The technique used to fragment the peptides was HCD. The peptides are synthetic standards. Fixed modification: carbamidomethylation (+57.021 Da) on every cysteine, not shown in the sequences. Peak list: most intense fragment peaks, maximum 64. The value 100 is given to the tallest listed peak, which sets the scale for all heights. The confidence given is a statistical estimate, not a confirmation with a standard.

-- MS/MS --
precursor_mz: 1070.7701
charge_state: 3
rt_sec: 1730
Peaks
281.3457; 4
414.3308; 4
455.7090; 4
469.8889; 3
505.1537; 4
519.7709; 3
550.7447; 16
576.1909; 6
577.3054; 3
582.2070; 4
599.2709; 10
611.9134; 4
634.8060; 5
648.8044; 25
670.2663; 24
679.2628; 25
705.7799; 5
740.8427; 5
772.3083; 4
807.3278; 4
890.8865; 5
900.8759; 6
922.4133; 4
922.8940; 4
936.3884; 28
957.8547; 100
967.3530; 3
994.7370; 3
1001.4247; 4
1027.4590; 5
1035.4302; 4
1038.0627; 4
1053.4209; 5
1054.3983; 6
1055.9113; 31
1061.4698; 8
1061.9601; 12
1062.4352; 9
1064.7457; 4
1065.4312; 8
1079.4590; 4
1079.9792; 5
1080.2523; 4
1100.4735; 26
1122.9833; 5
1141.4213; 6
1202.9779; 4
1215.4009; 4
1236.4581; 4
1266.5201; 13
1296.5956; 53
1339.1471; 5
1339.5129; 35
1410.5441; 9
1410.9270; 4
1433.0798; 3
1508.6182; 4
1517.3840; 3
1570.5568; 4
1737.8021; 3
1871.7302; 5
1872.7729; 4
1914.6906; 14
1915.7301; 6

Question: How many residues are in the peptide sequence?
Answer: 27 amino acid residues.

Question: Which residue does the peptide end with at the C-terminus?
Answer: It is arginine (R).

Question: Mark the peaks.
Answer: y4+ at 582.2070, y5+ at 679.2628, y6+ at 807.3278, y7+ at 967.3530, y8+ at 1054.3983, y9+ at 1141.4213, y11+ at 1339.5129, y11++ at 670.2663, y12+ at 1410.5441, y12++ at 705.7799, y13+ at 1570.5568, y16+ at 1914.6906, y16++ at 957.8547, y18++ at 1055.9113, b8+ at 1001.4247, b9+ at 1100.4735, b9++ at 550.7447, b10++ at 599.2709, b11+ at 1296.5956, b11++ at 648.8044, b13++ at 740.8427, b15++ at 900.8759, b16++ at 936.3884, b18++ at 1035.4302, b22++ at 1266.5201, precursor-H2O+++ at 1064.7457, internal-PSCC at 505.1537, internal-PSCCA at 576.1909

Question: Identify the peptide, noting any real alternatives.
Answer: PVCRPACCVPVPSCCAPTSSCQPSCCR (prob. 0.99)

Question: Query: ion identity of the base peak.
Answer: m/z 957.8547 represents y16++, namely the last 16 residues (PSCCAPTSSCQPSCCR), charge 2+.

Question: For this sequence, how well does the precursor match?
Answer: theoretical_mz=1070.7701; error=0.0 ppm.

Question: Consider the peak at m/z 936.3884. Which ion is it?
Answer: m/z 936.3884 is labelled b16++, which refers to the first 16 residues (PVCRPACCVPVPSCCA), charge 2+.

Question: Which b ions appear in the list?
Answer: b8, b9, b10, b11, b13, b15, b16, b18 and b22.